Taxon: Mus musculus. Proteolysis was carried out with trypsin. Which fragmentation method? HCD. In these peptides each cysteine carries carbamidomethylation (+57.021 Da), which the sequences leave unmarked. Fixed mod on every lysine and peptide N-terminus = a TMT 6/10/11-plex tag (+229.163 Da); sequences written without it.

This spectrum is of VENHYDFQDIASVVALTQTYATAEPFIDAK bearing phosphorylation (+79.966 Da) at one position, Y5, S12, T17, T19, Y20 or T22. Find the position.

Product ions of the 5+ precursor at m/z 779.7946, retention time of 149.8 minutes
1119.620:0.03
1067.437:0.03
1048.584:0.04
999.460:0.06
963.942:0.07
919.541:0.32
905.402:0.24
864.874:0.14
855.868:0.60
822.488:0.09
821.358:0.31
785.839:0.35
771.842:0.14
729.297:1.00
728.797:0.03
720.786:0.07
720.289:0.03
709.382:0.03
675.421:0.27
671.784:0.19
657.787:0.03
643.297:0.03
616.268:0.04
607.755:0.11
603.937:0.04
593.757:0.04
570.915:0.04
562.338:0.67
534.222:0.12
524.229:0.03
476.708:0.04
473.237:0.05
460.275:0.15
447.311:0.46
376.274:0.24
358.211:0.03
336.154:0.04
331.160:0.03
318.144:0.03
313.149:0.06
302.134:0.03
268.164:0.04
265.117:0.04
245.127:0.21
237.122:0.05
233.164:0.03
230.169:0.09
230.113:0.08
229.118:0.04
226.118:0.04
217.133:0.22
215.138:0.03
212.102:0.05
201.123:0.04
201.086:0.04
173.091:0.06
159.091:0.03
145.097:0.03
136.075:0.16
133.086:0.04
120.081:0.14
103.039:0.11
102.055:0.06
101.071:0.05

Localization to Y5 is in line with b9++ at 729.297, b10++ at 785.839 and b11++ at 821.358; localization to S12 is not. It is Y5, and not T17, that fits b9++ at 729.297, b10++ at 785.839 and b11++ at 821.358. Evidence: b9++ at 729.297, b10++ at 785.839 and b11++ at 821.358. Fits Y5. Does not fit T19. Y5 carries the modification: VENHY[Phospho]DFQDIASVVALTQTYATAEPFIDAK.

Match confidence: 0.90
Peak labels: imm(Q) 101.071, imm(E) 102.055, imm(F) 120.081, imm(Y) 136.075, int(AT-CO) 145.097, int(AT) 173.091, int(AE) 201.086, int(DI-CO) 201.123, int(TQ-H2O) 212.102, int(LT) 215.138, int(PF-CO) 217.133, int(DI) 229.118, int(TQ) 230.113, intact tag 230.169, int(TY-CO) 237.122, int(PF) 245.127, int(TY) 265.117, int(TAE) 302.134, int(TQT-H2O) 313.149, int(TYA-H2O) 318.144, int(TQT) 331.160, int(TYA) 336.154, int(PFI) 358.211, y1 376.274, y2 447.311, y6++ 460.275, int(PFID) 473.237, b5++ 476.708, b6++ 534.222, y3 562.338, b7++ 607.755, b8++ 671.784, y4 675.421, b4 709.382, b9-H2O++ 720.289, b9-NH3++ 720.786, b9++ 729.297, b10++ 785.839, b11++ 821.358, y5 822.488, b12-H2O++ 855.868, b12++ 864.874, b13-H2O++ 905.402, y6 919.541, b14++ 963.942, b15++ 999.460, y7 1048.584, b6 1067.437, y8 1119.620